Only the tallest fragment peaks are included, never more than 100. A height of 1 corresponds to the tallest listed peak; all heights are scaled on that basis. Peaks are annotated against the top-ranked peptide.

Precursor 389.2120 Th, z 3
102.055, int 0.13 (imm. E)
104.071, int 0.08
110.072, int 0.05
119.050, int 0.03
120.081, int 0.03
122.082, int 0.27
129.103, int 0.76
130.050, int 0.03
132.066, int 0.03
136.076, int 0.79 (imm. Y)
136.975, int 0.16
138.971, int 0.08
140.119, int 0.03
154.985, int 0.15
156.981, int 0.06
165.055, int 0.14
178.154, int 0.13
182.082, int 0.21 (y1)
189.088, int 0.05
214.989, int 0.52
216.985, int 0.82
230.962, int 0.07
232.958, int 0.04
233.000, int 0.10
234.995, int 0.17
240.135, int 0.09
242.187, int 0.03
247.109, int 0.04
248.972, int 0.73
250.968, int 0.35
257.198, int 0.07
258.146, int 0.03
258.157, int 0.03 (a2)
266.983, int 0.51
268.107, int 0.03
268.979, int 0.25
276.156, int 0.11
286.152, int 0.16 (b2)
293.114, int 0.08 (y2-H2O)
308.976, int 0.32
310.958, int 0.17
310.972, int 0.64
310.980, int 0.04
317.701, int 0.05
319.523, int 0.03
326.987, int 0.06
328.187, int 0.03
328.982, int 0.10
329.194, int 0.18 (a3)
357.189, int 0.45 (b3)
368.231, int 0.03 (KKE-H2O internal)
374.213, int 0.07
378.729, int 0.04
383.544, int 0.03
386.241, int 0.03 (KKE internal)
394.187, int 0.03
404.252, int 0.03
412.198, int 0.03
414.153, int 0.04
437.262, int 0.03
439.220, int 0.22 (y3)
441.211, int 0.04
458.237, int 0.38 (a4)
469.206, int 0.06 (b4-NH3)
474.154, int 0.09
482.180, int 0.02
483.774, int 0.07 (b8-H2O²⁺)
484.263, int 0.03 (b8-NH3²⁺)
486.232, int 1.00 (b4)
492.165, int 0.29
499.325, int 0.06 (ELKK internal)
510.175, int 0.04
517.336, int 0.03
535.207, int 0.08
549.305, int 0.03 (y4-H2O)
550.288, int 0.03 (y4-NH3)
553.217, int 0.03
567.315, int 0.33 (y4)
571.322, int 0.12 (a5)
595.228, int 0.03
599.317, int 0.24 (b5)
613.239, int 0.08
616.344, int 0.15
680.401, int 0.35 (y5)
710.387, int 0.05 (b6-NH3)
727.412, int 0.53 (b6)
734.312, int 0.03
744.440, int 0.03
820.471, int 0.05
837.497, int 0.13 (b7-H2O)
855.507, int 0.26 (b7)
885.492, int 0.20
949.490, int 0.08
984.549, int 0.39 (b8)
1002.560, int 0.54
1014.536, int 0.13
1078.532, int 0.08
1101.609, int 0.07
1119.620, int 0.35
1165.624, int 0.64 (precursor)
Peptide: REAELKKEY
Confidence in the match: 99%
Formula: C51H84N14O17
Backbone bonds with an ion: 7 of 8
From protein: C-Jun-amino-terminal kinase-interacting protein 4 (SPAG9, O60271)
Taxon: Homo sapiens
Measured neutral mass: 1164.614 Da
Order not fixed by the main ion series: R1-E2

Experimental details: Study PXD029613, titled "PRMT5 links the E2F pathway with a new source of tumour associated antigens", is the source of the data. Derived from Homo sapiens. Recorded for this sample: strain: HCT116; material: colon cancer cells. The peptides were analyzed without enzymatic digestion. The instrument was Orbitrap Fusion Lumos.